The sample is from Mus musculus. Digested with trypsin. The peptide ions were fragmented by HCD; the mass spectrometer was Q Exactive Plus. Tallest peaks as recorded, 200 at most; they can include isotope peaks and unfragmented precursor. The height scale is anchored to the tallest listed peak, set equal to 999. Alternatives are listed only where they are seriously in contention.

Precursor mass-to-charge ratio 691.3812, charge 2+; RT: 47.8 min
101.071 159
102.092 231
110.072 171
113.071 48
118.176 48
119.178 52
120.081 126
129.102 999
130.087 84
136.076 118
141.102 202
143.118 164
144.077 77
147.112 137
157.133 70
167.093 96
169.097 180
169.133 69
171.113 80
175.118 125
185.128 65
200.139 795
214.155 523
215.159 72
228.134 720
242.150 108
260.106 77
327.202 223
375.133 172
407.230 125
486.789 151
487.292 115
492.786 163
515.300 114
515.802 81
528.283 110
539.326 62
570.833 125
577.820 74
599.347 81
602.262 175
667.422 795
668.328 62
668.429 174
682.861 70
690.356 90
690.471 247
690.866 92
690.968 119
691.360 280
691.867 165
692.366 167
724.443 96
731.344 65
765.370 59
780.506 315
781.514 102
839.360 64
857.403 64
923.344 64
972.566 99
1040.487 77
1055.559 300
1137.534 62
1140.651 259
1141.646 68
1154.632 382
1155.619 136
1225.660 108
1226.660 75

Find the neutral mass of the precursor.
With 1.00728 as the proton mass, (m/z − 1.00728) × 2 = 1380.748 Da.

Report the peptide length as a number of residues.
12 residues in total.

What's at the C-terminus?
That is lysine (K).

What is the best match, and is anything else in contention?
{"[Carbamidomethyl]-VAVC[Carbamidomethyl]DIPPRGLK": 0.85, "something else": 0.15}

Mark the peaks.
a1+ 129.102
y1-NH3+ 130.087
int. AV-CO 143.118
y1+ 147.112
int. AV 171.113
a2+ 200.139
b2+ 228.134
int. VC[Carbamidomethyl] 260.106
b3+ 327.202
int. VC[Carbamidomethyl]D 375.133
y9++ 528.283
y10++ 577.820
b5+ 602.262
y6+ 667.422
y6+ iso1 668.429
y7+ 780.506
y7+ iso1 781.514
y9+ 1055.559
y10+ 1154.632
y11+ 1225.660
y11+ iso1 1226.660

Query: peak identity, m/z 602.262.
m/z 602.262 is labelled b5+, which refers to the first 5 residues (VAVCD), charge 1+.

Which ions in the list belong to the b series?
b2, b3 and b5.